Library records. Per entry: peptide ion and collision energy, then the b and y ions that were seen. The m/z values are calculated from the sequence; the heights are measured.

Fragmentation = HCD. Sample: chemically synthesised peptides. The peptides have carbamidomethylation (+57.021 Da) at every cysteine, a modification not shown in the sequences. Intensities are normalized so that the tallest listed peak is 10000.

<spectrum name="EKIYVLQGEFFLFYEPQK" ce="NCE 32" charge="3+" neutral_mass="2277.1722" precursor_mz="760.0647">
<mz>147.11 258.14 275.17 371.23 372.22 406.20 462.74 501.27 530.79 534.29 633.36 664.33 674.33 746.44 811.40 874.50 924.48 931.52 1060.57 1071.55 1207.64 1218.62 1354.70 1404.68 1467.79</mz>
<RelativeIntensity>600 800 400 700 10000 400 100 1801 100 400 900 4500 200 700 8101 400 4199 400 1000 1600 1000 700 500 300 200</RelativeIntensity>
<label>"y1" "b2" "y2" "b3" "y3" "y6^2+" "y7^2+" "y4" "b9^2+" "b4" "b5" "y5" "y10^2+" "b6" "y6" "b7" "y7" "b8" "b9" "y8" "b10" "y9" "b11" "y11" "b12"</label>
</spectrum>

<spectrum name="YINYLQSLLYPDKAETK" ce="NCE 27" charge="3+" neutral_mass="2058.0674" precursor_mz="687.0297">
<mz>147.11 248.16 277.15 377.20 391.20 394.71 448.24 476.24 554.26 576.34 589.33 632.84 667.34 691.36 696.87 753.41 788.41 834.95 882.44 891.97 948.51 951.48 995.52 1064.56 1108.60 1177.65 1264.68 1392.74</mz>
<RelativeIntensity>211 1158 2632 105 2211 526 211 421 421 526 105 526 105 105 1158 2316 2842 1895 105 10000 947 1895 316 1158 105 316 737 316</RelativeIntensity>
<label>"y1" "y2" "b2" "y3" "b3" "y7^2+" "y4" "y8^2+" "b4" "y5" "y10^2+" "y11^2+" "b5" "y6" "y12^2+" "y13^2+" "y7" "y14^2+" "b7" "y15^2+" "y16^2+" "y8" "b8" "y9" "b9" "y10" "y11" "y12"</label>
</spectrum>

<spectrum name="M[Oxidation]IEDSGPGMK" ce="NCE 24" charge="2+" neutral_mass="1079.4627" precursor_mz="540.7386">
<mz>147.11 261.13 390.17 432.23 489.25 505.20 576.28 691.31 820.35 933.43</mz>
<RelativeIntensity>1600 3601 1500 600 900 600 1400 3101 10000 800</RelativeIntensity>
<label>"y1" "b2" "b3" "y4" "y5" "b4" "y6" "y7" "y8" "y9"</label>
</spectrum>

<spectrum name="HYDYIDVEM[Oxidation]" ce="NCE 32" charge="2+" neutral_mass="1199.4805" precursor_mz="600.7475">
<mz>166.05 295.10 301.13 346.66 394.16 416.16 509.19 579.22 692.30 807.33 906.40 1035.44</mz>
<RelativeIntensity>10000 1801 3301 200 300 2200 100 3401 2300 8398 2300 1200</RelativeIntensity>
<label>"y1" "y2" "b2" "b5^2+" "y3" "b3" "y4" "b4" "b5" "b6" "b7" "b8"</label>
</spectrum>

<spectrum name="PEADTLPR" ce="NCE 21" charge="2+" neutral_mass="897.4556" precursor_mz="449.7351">
<mz>175.12 227.10 272.17 298.14 385.26 413.17 486.30 514.21 601.33 627.30 672.37 801.41</mz>
<RelativeIntensity>200 5098 900 1200 500 1300 2300 200 2000 300 10000 4299</RelativeIntensity>
<label>"y1" "b2" "y2" "b3" "y3" "b4" "y4" "b5" "y5" "b6" "y6" "y7"</label>
</spectrum>

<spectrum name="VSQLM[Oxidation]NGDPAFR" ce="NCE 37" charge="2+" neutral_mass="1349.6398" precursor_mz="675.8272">
<mz>175.12 187.11 315.17 322.19 393.22 428.25 490.28 605.30 662.33 776.37 923.40 1036.49</mz>
<RelativeIntensity>1000 200 500 400 200 200 10000 300 700 1700 1000 500</RelativeIntensity>
<label>"y1" "b2" "b3" "y2" "y3" "b4" "y4" "y5" "y6" "y7" "y8" "y9"</label>
</spectrum>

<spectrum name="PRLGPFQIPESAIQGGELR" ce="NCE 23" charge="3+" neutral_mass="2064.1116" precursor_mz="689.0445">
<mz>175.12 288.20 330.18 386.72 398.73 455.27 474.27 503.80 531.29 568.32 578.80 611.83 635.34 647.35 659.35 668.39 703.89 767.92 772.43 796.45 843.47 889.47 906.49 909.53 1059.54 1135.63 1156.60 1269.68 1293.69</mz>
<RelativeIntensity>308 461 461 615 5078 4614 461 615 2769 1077 10000 769 1077 3076 3538 308 2307 2461 1692 3538 615 461 154 5693 615 308 6924 308 461</RelativeIntensity>
<label>"y1" "y2" "y6^2+" "y7^2+" "b7^2+" "b8^2+" "y4" "b9^2+" "y5" "b10^2+" "y11^2+" "b11^2+" "y12^2+" "b12^2+" "y6" "b6" "b13^2+" "b14^2+" "y7" "b7" "y8" "b17^2+" "y17^2+" "b8" "y10" "b10" "y11" "y12" "b12"</label>
</spectrum>

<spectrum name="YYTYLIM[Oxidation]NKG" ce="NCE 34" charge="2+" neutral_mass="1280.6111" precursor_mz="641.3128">
<mz>204.13 318.18 327.13 428.18 465.21 578.30 691.38 854.44 955.49 1118.56</mz>
<RelativeIntensity>3401 3799 7900 3201 10000 6802 6099 4700 6802 1600</RelativeIntensity>
<label>"y2" "y3" "b2" "b3" "y4" "y5" "y6" "y7" "y8" "y9"</label>
</spectrum>

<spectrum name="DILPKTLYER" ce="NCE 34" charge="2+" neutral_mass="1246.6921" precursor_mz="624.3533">
<mz>175.12 229.12 304.16 342.20 405.23 453.76 467.22 510.30 566.84 567.35 580.31 681.36 809.45 906.50 1019.59</mz>
<RelativeIntensity>1400 7700 200 600 1200 9600 700 2700 300 200 1000 3899 1500 10000 800</RelativeIntensity>
<label>"y1" "b2" "y2" "b3" "y6^2+" "y7^2+" "y3" "y8^2+" "y9^2+" "b5" "y4" "y5" "y6" "y7" "y8"</label>
</spectrum>

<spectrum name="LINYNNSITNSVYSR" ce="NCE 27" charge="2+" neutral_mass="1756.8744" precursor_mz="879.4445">
<mz>175.12 227.18 262.15 341.22 425.21 504.28 524.28 611.31 618.32 709.34 725.36 732.37 766.36 819.40 822.90 826.41 932.48 939.49 1026.52 1140.56 1254.61 1417.67 1531.71</mz>
<RelativeIntensity>1000 3999 2900 6201 6001 800 1400 2400 600 300 2500 600 900 700 200 10000 200 3799 5200 5098 7202 3301 2900</RelativeIntensity>
<label>"y1" "b2" "y2" "b3" "y3" "b4" "y4" "y5" "b5" "y12^2+" "y6" "b6" "y13^2+" "b7" "y14^2+" "y7" "b8" "y8" "y9" "y10" "y11" "y12" "y13"</label>
</spectrum>

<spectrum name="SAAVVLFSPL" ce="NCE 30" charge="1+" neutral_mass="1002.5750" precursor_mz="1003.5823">
<mz>159.08 229.15 230.11 316.19 329.18 428.25 541.33 688.40 775.43</mz>
<RelativeIntensity>300 4800 3701 2200 10000 8501 3401 1200 800</RelativeIntensity>
<label>"b2" "y2" "b3" "y3" "b4" "b5" "b6" "b7" "b8"</label>
</spectrum>

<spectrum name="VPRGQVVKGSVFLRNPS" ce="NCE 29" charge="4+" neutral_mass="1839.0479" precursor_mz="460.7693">
<mz>106.05 197.13 203.10 269.66 293.67 317.15 319.19 353.23 367.20 368.73 410.25 432.77 460.25 461.29 473.25 504.80 508.64 538.31 546.66 548.65 552.81 554.34 581.00 586.33 602.35 627.87 637.38 651.88 733.40 736.45 832.47 864.54 919.50 976.52 1104.62</mz>
<RelativeIntensity>700 100 3401 300 400 300 300 100 1000 200 100 300 1801 900 4800 2400 2100 1400 10000 500 800 4399 9102 7700 500 1400 2400 300 2700 2300 200 300 200 700 100</RelativeIntensity>
<label>"y1" "b2" "y2" "b5^2+" "y5^2+" "y3" "b6^2+" "b3" "y6^2+" "b7^2+" "b4" "b8^2+" "y8^2+" "b9^2+" "y4" "b10^2+" "b14^3+" "b5" "b15^3+" "y15^3+" "y10^2+" "b11^2+" "y16^3+" "y5" "y11^2+" "b12^2+" "b6" "y12^2+" "y6" "b7" "y7" "b8" "y8" "y9" "y10"</label>
</spectrum>

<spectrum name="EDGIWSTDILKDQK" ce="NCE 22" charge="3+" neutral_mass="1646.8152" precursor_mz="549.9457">
<mz>245.08 275.17 302.10 415.18 480.77 524.29 617.33 673.87 702.38 759.89</mz>
<RelativeIntensity>200 500 300 200 500 4500 10000 200 1000 200</RelativeIntensity>
<label>"b2" "y2" "b3" "b4" "y8^2+" "y9^2+" "y10^2+" "y11^2+" "y12^2+" "y13^2+"</label>
</spectrum>

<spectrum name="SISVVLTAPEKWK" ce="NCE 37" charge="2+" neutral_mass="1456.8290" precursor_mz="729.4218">
<mz>147.11 201.12 288.16 333.19 379.71 387.22 461.29 486.29 486.78 536.31 590.33 629.36 687.38 758.42 859.47 972.55 1071.62 1170.69 1257.72</mz>
<RelativeIntensity>761 7173 4783 2391 217 1957 2717 652 217 326 326 109 10000 3479 5327 5654 3696 544 1522</RelativeIntensity>
<label>"y1" "b2" "b3" "y2" "y6^2+" "b4" "y3" "b5" "y8^2+" "y9^2+" "y4" "y11^2+" "y5" "y6" "y7" "y8" "y9" "y10" "y11"</label>
</spectrum>